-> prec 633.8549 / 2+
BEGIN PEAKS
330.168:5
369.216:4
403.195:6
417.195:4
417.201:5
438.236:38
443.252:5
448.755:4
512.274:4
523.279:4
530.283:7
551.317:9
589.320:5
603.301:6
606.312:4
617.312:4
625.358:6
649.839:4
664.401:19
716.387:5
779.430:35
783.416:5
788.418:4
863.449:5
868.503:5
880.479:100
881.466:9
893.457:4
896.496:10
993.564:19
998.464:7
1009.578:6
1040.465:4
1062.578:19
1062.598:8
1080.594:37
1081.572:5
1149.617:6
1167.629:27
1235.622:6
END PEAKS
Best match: VSSITDLIYQK, very strong, 99%
Modifications: none
Calculated monoisotopic mass: 1265.6867 Da
Intensity explained: 73%
Backbone bonds with an ion: 8 of 10
Source protein: DUF1599 domain-containing protein (D1632_13850, A0A3M7L7F8)
Taxon: Chryseobacterium nematophagum
Neutral mass: 1265.695 Da
Assigned peaks:
mz,ion
330.17,internal ITD
369.22,b4-H2O
417.20,internal SITD
438.24,y3
443.25,internal ITDL
551.32,y4
603.30,b6
664.40,y5
716.39,b7
779.43,y6
863.45,y7-NH3
880.48,y7
993.56,y8
1062.58,y9-H2O
1080.59,y9
1149.62,y10-H2O
1167.63,y10

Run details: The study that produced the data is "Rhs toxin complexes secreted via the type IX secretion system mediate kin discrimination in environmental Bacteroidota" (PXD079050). Species: Chryseobacterium nematophagum. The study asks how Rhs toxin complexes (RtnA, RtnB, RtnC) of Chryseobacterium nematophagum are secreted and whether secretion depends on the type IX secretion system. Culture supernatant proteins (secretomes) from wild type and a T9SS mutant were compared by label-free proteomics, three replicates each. Recorded for this sample: material: culture supernatant (secreted proteins); time: overnight culture; extract: TCA precipitation. The sample was digested using trypsin. MS instrument: timsTOF HT.